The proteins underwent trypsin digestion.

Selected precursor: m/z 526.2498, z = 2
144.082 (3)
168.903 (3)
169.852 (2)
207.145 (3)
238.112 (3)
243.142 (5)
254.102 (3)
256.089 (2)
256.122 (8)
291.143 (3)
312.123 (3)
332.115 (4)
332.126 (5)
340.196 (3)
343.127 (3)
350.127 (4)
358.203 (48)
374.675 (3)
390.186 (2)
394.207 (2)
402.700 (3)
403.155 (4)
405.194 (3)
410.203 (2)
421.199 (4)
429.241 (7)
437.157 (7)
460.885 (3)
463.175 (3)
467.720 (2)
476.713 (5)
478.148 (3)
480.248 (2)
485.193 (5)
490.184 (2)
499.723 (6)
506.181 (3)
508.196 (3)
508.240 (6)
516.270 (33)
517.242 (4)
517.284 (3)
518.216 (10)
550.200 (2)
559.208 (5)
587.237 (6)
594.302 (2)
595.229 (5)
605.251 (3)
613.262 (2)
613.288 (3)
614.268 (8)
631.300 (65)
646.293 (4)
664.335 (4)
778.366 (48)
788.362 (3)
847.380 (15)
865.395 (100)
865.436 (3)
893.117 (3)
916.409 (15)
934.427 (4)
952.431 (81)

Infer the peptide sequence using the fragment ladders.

Precursor at m/z 526.2498 and 2+, hence neutral mass 1050.485 Da.

y series, C-terminal end first, starting from the mass of water plus a proton (19.018):
y? 358.203: +339.185 = a gap, not read here
y? 429.241: +71.038 = A
y? 516.270: +87.029 = S
y? 631.300: +115.030 = D
y? 778.366: +147.066 = F
y? 865.395: +87.029 = S
y? 952.431: +87.036 = S
How far from the last y ion to MH+? 99.06 = V

These steps get as far as VSSFDSA[339.185 Da], leaving the gaps open.

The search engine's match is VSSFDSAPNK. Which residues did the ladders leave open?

339.185: PNK, 339.191 by calculation
Total: 1050.498 Da calculated, 1050.485 Da from the precursor.

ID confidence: almost certain
Interpreted peaks:
243.14: y2-H2O
256.12: b3-H2O
340.20: y3-H2O
358.20: y3
421.20: b4
429.24: y4
467.72: y9-H2O++
476.71: y9++
516.27: y5
517.24: p-H2O++
518.22: b5-H2O
605.25: b6-H2O
613.29: y6-H2O
614.27: y6-NH3
631.30: y6
778.37: y7
847.38: y8-H2O
865.40: y8
934.43: y9-H2O
952.43: y9